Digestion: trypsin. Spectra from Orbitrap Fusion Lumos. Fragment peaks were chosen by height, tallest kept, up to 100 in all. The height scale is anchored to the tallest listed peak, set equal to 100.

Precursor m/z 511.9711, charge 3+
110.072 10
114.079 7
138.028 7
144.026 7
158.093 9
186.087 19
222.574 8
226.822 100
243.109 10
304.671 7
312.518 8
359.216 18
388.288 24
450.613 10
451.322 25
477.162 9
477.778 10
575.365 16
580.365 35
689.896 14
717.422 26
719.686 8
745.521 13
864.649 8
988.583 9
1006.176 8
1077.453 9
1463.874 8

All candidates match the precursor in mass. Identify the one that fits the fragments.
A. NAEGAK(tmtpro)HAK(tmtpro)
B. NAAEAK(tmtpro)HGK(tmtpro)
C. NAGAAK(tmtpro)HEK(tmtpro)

Option C. Matched ions (b and y): 2 for A, 2 for B and 8 for C.

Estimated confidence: 99%
Explained peaks: y1 (451.322), y2 (580.365), y3 (717.422), y3^2 (359.216), y4^2 (575.365), b2 (186.087), b3 (243.109), b7^2 (477.778), a2 (158.093), imm(H) (110.072)